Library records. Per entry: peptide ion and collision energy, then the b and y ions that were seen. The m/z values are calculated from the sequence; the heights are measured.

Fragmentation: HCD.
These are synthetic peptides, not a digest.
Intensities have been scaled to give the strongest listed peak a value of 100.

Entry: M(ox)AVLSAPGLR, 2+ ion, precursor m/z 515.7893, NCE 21
175.119	1	y1+
219.080	43	b2+
318.148	89	b3+
345.224	1	y3+
357.219	1	y7++
406.753	2	y8++
431.232	23	b4+
442.272	22	y9++
442.277	22	y4+
513.314	18	y5+
518.264	6	b5+
589.301	5	b6+
600.346	58	y6+
686.354	1	b7+
713.430	100	y7+
812.499	31	y8+
856.460	1	b9+
883.536	3	y9+

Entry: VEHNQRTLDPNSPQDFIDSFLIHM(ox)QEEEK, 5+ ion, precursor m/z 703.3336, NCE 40
147.113	38	y1+
229.118	24	b2+
276.155	15	y2+
365.184	4	b9+++
366.177	25	b3+
382.694	4	b6++
405.198	8	y3+
433.217	65	b7++
464.560	3	b12+++
473.700	11	y7++
480.220	12	b4+
489.759	9	b8++
534.241	8	y4+
547.273	100	b9++
586.784	3	y9++
595.799	15	b10++
608.279	7	b5+
652.821	29	b11++
660.319	5	y10++
662.299	10	y5+
696.337	21	b12++
761.348	8	y12++
764.380	4	b6+
809.335	13	y6+
865.427	26	b7+
866.406	16	b15++
883.411	12	y22+++
946.393	19	y7+
978.512	8	b8+
996.482	8	b17++
1059.478	11	y8+
1093.538	52	b9+

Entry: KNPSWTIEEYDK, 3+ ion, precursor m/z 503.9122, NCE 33
147.113	29	y1+
213.105	1	y3++
262.140	47	y2+
307.158	4	b5++
340.198	2	b3+
357.682	2	b6++
398.690	5	y6++
425.203	46	y3+
427.230	17	b4+
542.253	1	y8++
554.246	37	y4+
613.309	20	b5+
683.288	100	y5+
714.357	30	b6+
796.372	41	y6+
827.441	4	b7+
897.420	12	y7+
956.484	1	b8+
1083.499	1	y8+